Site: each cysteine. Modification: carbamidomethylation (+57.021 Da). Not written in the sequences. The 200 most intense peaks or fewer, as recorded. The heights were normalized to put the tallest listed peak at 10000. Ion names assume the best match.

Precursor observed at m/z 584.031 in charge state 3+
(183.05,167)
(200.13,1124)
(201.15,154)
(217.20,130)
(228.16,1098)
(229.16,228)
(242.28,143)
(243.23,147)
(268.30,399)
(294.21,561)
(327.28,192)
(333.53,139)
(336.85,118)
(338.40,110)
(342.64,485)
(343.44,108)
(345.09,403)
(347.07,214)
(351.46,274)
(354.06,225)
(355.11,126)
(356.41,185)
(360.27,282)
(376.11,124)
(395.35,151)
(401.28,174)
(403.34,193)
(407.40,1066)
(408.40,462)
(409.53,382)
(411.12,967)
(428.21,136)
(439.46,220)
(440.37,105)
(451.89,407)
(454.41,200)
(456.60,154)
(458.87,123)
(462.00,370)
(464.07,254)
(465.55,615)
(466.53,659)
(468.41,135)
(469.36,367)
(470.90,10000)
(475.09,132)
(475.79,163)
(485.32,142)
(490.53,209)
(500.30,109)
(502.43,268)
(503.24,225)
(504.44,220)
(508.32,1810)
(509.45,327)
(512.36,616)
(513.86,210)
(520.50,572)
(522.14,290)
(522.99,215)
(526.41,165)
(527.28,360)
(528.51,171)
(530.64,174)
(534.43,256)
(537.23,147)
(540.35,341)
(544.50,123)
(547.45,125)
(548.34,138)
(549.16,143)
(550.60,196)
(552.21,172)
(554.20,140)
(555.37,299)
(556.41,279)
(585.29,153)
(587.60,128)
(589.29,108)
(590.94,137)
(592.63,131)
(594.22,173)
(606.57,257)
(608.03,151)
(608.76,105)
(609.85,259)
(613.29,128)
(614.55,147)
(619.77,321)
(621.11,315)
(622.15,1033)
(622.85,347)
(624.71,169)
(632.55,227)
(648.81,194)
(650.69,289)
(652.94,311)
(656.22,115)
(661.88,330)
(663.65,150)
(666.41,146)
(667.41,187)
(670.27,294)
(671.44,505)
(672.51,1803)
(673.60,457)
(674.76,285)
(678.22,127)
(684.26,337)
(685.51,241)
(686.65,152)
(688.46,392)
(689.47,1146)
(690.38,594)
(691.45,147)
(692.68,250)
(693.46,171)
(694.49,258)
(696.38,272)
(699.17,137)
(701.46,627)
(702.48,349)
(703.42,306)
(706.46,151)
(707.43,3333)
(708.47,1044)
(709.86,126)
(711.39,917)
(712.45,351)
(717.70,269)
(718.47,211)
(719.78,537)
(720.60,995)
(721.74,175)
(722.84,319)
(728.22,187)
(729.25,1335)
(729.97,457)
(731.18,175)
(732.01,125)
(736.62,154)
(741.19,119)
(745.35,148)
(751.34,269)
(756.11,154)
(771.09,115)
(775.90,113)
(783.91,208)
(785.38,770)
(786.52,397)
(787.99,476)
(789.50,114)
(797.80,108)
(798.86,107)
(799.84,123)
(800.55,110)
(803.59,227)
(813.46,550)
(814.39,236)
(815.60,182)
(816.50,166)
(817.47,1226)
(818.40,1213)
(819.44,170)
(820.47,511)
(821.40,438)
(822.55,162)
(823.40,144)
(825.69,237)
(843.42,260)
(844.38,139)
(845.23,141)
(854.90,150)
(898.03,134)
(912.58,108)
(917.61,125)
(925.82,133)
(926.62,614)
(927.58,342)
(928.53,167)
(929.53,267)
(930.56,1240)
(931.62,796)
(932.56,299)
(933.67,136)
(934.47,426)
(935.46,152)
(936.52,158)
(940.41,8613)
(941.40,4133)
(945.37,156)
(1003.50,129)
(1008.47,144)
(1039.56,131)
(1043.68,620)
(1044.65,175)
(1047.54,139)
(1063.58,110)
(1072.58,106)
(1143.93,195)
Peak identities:
- y2 +IR(+6), 294.21
- y3 +I, 407.40
- y4 +T, 508.32
- y6 +QA, 707.43
- y7 +I, 820.47
- y7^2+, 411.12
- b6, 688.46
- b7 +E, 817.47
- b8 +I, 930.56
- b9 +I, 1043.68
- b12^2+ +QAT, 672.51
- b13^2+ +I, 729.25
- y6-H2O, 689.47
- b6-NH3, 671.44
- b11^2+ or y11-H2O^2+, 622.15
- y4 isotope, 509.45
- y6-H2O isotope, 690.38
- y6 isotope, 708.47
- b8 isotope, 931.62
- b9 isotope, 1044.65
ID: K(+4)EVEVVEIIQATIIR(+6)
Confidence: secure
Elemental formula: C72[13C]6H134[2H]4N20O24
Monoisotopic mass: 1749.0645 Da
Explained intensity: 23%
Residues whose order the peaks leave open: K1-V6, Q10-A11, I14-R15

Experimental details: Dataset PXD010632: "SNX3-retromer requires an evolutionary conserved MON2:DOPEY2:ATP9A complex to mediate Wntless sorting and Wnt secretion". Species sampled: Homo sapiens. The sample: strain: RPE-1; material: cell lysate; extract: GFP nanotrap immunoprecipitation; silac channels: GFP (light), GFP-SNX3 (medium), GFP-SNX12 (heavy). The peptides come from proteins digested with trypsin. Instrument and fragmentation method: LTQ Orbitrap Velos, CID. The fragment scans are low resolution (about ±0.5 m/z).